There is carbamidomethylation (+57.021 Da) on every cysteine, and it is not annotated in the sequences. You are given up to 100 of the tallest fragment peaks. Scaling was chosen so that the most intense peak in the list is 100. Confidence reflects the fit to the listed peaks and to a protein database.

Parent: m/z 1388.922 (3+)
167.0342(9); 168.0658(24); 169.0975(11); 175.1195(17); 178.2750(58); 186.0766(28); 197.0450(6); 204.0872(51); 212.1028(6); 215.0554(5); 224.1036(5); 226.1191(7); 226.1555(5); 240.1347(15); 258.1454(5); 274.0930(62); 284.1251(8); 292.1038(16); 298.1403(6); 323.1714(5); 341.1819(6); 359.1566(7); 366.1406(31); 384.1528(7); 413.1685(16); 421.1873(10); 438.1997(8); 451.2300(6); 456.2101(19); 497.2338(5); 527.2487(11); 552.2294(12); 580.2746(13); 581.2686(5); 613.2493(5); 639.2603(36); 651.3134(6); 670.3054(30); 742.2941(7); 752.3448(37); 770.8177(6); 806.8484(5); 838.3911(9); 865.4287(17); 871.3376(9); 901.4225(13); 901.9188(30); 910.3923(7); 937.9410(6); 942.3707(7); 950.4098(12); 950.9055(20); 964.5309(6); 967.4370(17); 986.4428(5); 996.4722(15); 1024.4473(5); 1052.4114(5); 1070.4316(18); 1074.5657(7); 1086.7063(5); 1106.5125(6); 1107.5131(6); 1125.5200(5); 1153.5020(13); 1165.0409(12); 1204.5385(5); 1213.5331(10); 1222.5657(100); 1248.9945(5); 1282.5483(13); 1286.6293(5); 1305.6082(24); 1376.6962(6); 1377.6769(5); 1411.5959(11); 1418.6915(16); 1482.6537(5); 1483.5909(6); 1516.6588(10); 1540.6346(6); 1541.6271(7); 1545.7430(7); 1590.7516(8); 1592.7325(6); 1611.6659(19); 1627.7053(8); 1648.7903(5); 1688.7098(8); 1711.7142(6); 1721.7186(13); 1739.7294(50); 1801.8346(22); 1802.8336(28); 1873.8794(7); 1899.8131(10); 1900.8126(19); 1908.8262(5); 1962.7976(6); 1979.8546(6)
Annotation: 175.12 -> y1; 421.19 -> y3; 552.23 -> y4; 639.26 -> y5; 752.34 -> y6; 865.43 -> y7; 996.47 -> y8; 1125.52 -> y9; 1222.57 -> y10; 1516.66 -> y12; 1688.71 -> y14; 1899.81 -> y16; 950.41 -> y16^2+; 1213.53 -> y22^2+; 258.15 -> b2; 670.31 -> b6; 838.39 -> b8; 967.44 -> b9; 1024.45 -> b10; 1153.50 -> b11; 1282.55 -> b12; 1411.60 -> b13; 1540.63 -> b14; 770.82 -> b14^2+; 1611.67 -> b15; 1739.73 -> b16; 1107.51 -> y9-18; 1305.61 -> y11-98; 1418.69 -> y12-98; 1590.75 -> y14-98; 1801.83 -> y16-98; 901.42 -> y16-98^2+; 240.13 -> b2-18; 169.10 -> b3-18^2+; 1721.72 -> b16-18; 910.39 -> b17-17^2+; 1711.71 -> a16; 212.10 -> int PN; 226.12 -> int QP; 284.13 -> int PDA; 298.14 -> int AEP; 341.18 -> int PAAT; 359.16 -> int AATD; 384.15 -> int PNGD; 413.17 -> int EPDA; 456.21 -> int PAATD; 497.23 -> int PNGDL; 527.25 -> int PAATDA; 613.25 -> int PAEGEE; 950.91 -> y16^2+ iso1; 1541.63 -> b14 iso1; 1802.83 -> y16-98 iso1; 1900.81 -> y16 iso1
Leading candidate: KEPDAEPAEGEEEEAQPAATDAPNGDLT[+79.9663]PEMILSMMDR
Certainty: almost certain
Modified residues: phosphorylation on T28 | Theoretical neutral mass: 4163.7535 Da | Bonds covered: 23 of 37 | Order not shown by the fragments: K1-E2, P3-E6, P7-A8, P17-A22, P23-N24, G25-D26, L27-T28, M36-D37

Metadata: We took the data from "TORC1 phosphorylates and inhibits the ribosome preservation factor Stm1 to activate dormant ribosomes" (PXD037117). Species in the dataset: Saccharomyces cerevisiae and Homo sapiens. Recorded for this sample: extract: phosphopeptides (Fe(III)-IMAC enrichment). The measurements were made on Orbitrap Fusion Lumos.